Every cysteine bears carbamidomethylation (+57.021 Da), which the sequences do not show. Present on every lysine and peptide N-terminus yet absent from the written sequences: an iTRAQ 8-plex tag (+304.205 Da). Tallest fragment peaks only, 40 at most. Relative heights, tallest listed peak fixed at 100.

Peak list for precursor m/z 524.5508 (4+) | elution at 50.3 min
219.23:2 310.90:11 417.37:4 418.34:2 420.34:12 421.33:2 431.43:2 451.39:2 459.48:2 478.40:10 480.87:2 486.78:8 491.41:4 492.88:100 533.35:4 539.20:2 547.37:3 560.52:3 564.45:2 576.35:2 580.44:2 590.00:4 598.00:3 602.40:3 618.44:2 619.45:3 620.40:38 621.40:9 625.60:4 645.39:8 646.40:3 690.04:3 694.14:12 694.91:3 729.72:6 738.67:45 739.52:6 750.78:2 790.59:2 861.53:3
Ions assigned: 417.37 = y3+ +IER; 645.39 = y5+ +EV; 590.00 = y7++ +TK; 625.60 = y8++ +A; 690.04 = y9++ +E; 738.67 = y10++ +P; 492.88 = y10+++; 420.34 = b1+ +D; 620.40 = b3+ +VT; 310.90 = b3++; 459.48 = b6++ +PEA; 486.78 = y10-H2O+++; 602.40 = b3-H2O+; 491.41 = a2+; 421.33 = b1+ isotope; 621.40 = b3+ isotope; 646.40 = y5+ isotope
Proposed sequence: DVTPEATKEVIER
Confidence: confident, 99%
Mods: only the fixed ones
Molecular formula: C77[13C]14H155N23[15N]2O30
Mass error: -2.0 ppm
Share of listed intensity explained: 77%
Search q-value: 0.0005
Precursor neutral mass: 2094.174 Da
Order not fixed by the main ion series: V2-T3, T7-K8, E9-V10, I11-R13

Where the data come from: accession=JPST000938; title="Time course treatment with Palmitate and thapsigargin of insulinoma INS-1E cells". Biological source: Rattus rattus. Conditions of this sample: material: INS-1E insulinoma cells; strain: INS-1E. Proteolytic enzyme: trypsin. Mass spectrometer: LTQ Orbitrap Velos. Fragmentation method: CID. Fragment masses are of low resolution, good to about 0.5 m/z.